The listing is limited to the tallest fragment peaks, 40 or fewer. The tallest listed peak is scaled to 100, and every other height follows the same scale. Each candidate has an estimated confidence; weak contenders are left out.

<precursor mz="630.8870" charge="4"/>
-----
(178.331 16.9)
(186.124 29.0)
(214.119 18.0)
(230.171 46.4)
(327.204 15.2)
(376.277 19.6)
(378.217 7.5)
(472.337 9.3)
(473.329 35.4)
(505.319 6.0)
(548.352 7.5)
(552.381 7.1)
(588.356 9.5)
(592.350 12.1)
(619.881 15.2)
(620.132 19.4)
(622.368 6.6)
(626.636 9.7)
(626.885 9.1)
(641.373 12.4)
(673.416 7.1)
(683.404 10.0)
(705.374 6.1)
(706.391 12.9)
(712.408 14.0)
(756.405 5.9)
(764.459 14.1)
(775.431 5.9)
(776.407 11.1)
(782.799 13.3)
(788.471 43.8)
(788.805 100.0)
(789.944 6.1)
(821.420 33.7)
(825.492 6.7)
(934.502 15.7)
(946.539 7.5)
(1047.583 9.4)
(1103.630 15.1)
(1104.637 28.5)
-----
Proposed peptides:
1. TTEK(tmt)K(tmt)ELC(cam)ELK(tmt)PK(tmt) (more likely than not)
Observed mass: 2519.519 Da
Peak assignments: y1 376.277; y2 473.329; y4^2 472.337; y7^2 673.416; b6^2 588.356; b11^3 683.404; precursor-17^4 626.636; intact tag 230.171; precursor-17^4 M+1 626.885

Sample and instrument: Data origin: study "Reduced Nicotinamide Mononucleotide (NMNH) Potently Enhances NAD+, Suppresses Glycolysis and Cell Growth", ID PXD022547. The sample is from Homo sapiens. Digestion: trypsin. Mass spectrometer: Orbitrap Fusion Lumos. Fragmentation method: HCD.